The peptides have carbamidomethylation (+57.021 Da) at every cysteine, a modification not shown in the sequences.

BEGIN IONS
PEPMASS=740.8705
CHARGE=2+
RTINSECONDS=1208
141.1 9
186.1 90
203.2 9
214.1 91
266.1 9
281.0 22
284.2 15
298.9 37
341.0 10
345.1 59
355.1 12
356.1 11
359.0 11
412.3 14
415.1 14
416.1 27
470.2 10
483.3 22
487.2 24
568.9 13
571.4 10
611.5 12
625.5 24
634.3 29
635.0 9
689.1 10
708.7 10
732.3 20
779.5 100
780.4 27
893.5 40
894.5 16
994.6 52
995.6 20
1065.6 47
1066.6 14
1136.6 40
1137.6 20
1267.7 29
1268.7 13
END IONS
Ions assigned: 186.1: a2 | 214.1: b2 | 266.1: y2-H2O | 284.2: y2 | 345.1: b3 | 412.3: y4 | 416.1: b4 | 470.2: b5-NH3 | 483.3: y5 | 487.2: b5 | 568.9: y12²⁺ | 571.4: b6-NH3 | 611.5: y6 | 625.5: y13-H2O²⁺ | 634.3: y13²⁺ | 779.5: y8 | 780.4: y8 isotope | 893.5: y9 | 894.5: y9 isotope | 994.6: y10 | 995.6: y10 isotope | 1065.6: y11 | 1066.6: y11 isotope | 1136.6: y12 | 1137.6: y12 isotope | 1267.7: y13 | 1268.7: y13 isotope
Best candidate: NVMAATNPAQAGAHK [99%]
Mods: none
Error: +0.8 ppm
Bonds covered: 10 of 14
Source protein: Sulfite reductase [NADPH] hemoprotein beta-component (cysI, A9W4X6)
Protein positions: 183-197
Protein's organism: Methylorubrum extorquens
Observed mass: 1479.726 Da

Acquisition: organism=Methylorubrum extorquens PA1. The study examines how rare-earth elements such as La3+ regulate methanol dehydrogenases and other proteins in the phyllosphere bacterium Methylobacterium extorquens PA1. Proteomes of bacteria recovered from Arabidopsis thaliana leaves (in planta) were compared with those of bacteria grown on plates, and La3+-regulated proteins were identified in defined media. The sample: strain: PA1; material: bacterial cells. The digesting enzyme was trypsin. Fragment spectra were generated by HCD and measured on Orbitrap Fusion. Fragments were measured at unit resolution, so match them within 0.5 m/z.